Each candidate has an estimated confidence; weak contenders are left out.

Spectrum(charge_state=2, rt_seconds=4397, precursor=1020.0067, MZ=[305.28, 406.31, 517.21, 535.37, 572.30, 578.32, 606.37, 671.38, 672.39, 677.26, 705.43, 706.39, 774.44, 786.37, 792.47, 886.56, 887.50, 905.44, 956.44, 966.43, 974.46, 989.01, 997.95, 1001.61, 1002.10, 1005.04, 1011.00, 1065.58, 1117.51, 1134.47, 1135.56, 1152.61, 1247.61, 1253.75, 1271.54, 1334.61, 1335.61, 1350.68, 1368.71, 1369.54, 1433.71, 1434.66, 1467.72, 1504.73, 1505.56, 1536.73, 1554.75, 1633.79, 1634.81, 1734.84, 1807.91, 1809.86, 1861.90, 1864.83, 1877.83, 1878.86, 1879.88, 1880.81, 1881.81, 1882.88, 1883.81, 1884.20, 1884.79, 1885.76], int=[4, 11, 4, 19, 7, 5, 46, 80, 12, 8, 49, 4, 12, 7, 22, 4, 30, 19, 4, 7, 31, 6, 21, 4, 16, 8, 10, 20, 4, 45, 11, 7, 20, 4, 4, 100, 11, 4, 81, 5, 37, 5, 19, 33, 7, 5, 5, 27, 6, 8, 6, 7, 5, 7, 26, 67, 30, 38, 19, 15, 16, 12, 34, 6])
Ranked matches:
  (tmtpro)-TEAVSIC(cam)STDVSYFR [very high, 99%]
Formula: C82[13C]7H140N20[15N]2O30S
Calculated monoisotopic mass: 2038.0002 Da
Mass error: -0.7 ppm
Intensity explained: 70%
Cleavages seen: 13 of 14
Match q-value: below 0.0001
From protein: Starvation sensing protein RspB (KY5_0710, A0A291Q2J5)
Protein positions: 31-45
Taxon: Streptomyces formicae
What each peak is: 305.28 is y2-NH3 | 406.31 is b1 | 517.21 is b2-H2O | 535.37 is b2 | 572.30 is y4 | 578.32 is a3 | 606.37 is b3 | 671.38 is y5 | 672.39 is y5 M+1 | 705.43 is b4 | 706.39 is b4 M+1 | 774.44 is b5-H2O | 786.37 is y6 | 792.47 is b5 | 887.50 is b6-H2O or y7 | 905.44 is b6 | 956.44 is y8-H2O | 974.46 is y8 | 1011.00 is p-H2O²⁺ | 1065.58 is b7 | 1117.51 is y9-NH3 | 1134.47 is y9 | 1135.56 is y9 M+1 | 1152.61 is b8 | 1247.61 is y10 | 1253.75 is b9 | 1334.61 is y11 | 1335.61 is y11 M+1 | 1350.68 is b10-H2O | 1368.71 is b10 | 1369.54 is b10 M+1 | 1433.71 is y12 | 1434.66 is y12 M+1 | 1467.72 is b11 | 1504.73 is y13 | 1505.56 is y13 M+1 | 1536.73 is b12-H2O | 1554.75 is b12 | 1633.79 is y14 | 1634.81 is y14 M+1 | 1864.83 is b14

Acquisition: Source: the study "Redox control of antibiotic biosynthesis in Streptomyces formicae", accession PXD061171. Sample origin: Streptomyces formicae. Sample details: material: whole-cell biomass; medium: SFM agar; time: 5 days growth. Proteolytic enzyme: trypsin. Mass spectrometer: Orbitrap Eclipse. Fragmentation method: CID. The fragment scans are low resolution (about ±0.5 m/z).